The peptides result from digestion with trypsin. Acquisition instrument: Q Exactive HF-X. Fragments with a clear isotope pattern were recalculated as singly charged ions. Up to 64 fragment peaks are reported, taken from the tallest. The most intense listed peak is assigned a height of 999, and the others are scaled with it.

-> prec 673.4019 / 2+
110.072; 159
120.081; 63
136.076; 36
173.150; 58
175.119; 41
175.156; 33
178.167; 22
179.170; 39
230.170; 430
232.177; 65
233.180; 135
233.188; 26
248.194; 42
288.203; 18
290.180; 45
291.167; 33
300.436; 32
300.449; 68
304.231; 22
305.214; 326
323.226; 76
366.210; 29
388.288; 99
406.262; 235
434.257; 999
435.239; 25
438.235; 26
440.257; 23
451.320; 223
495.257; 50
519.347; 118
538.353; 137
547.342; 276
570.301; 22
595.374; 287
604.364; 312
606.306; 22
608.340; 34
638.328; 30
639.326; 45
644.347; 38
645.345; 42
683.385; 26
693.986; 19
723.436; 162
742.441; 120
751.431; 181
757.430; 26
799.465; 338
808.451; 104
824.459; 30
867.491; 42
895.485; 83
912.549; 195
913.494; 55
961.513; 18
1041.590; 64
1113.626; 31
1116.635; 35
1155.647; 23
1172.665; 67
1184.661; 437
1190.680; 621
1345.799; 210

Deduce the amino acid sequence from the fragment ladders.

Taking the precursor at m/z 673.4019 with its charge of 2+, we get a neutral mass of 1344.789 Da.

y ions in order from the C-terminus, measured from water plus a proton (19.018):
y1 451.320: +432.302 = K(+304.21)
y2 538.353: +87.033 = S
y3 595.374: +57.021 = G
y4 742.441: +147.067 = F
y5 799.465: +57.024 = G
y6 912.549: +113.084 = L/I
Last y ion to whole peptide (MH+): 433.25 = E with the terminal +304.21

b series, N-terminal residue first, counted from a proton (1.007):
b1 434.257: +433.250 = E with the terminal +304.21
b2 547.342: +113.085 = L/I
b3 604.364: +57.022 = G
b4 751.431: +147.067 = F
b5 808.451: +57.020 = G
b6 895.485: +87.034 = S
Going from the last b ion to the whole peptide (MH+ minus water): 432.30 = K(+304.21)

Peptide match [+304.2071]-EIGFGSK[+304.2071]; calc. mass 1344.790 Da. Caveat: nothing in these steps tells L from I.

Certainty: confident, 99%
Peak annotations: 120.081 immonium F, 305.214 whole tag, 406.262 a_1, 434.257 b_1, 451.320 y_1, 519.347 a_2, 538.353 y_2, 547.342 b_2, 595.374 y_3, 604.364 b_3, 723.436 a_4, 742.441 y_4, 751.431 b_4, 799.465 y_5, 808.451 b_5, 867.491 a_6, 895.485 b_6, 912.549 y_6, 1345.799 precursor